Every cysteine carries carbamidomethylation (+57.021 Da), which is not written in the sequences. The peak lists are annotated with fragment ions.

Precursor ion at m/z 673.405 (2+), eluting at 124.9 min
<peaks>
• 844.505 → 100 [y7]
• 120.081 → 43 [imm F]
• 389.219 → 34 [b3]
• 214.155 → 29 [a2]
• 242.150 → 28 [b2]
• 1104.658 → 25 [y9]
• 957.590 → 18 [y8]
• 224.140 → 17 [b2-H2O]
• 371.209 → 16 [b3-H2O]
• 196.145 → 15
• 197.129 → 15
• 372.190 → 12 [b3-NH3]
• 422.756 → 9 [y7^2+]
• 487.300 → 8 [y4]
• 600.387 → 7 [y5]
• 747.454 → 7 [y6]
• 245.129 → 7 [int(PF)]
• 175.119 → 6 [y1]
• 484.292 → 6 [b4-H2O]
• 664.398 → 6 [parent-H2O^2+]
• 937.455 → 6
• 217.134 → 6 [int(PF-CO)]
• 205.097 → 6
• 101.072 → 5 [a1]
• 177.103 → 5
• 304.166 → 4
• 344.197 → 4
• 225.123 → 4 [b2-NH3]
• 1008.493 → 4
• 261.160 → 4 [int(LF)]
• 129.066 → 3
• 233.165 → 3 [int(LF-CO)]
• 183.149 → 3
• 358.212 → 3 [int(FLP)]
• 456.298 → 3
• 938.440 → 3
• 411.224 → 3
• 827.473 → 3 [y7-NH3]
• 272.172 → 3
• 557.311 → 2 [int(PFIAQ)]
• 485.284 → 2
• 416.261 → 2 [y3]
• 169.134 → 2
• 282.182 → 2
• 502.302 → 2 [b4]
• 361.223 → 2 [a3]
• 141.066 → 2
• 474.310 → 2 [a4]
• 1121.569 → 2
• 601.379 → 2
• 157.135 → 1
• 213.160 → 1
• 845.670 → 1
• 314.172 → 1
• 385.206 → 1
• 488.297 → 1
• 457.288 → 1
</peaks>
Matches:
* QLFLPFIAQIR (very strong)
PTMs: none; Elemental formula: C66H104N16O14; Theoretical neutral mass: 1344.7918 Da; Matched intensity: 81%; Cleavages seen: 8 of 10; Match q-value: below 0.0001; Protein: AFG1-family ATPase (Pden_1989, A1B3I7); Location: 185-195; Organism: Paracoccus denitrificans; Measured neutral mass: 1344.795 Da

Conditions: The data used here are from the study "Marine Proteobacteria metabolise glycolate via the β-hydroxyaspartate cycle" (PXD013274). Organism: Paracoccus denitrificans PD1222. The sample: strain: PD1222; material: cells; time: mid-exponential phase; extract: SDS lysate, tryptic peptides (SP3). Digestion was done with trypsin. Acquired on Q Exactive.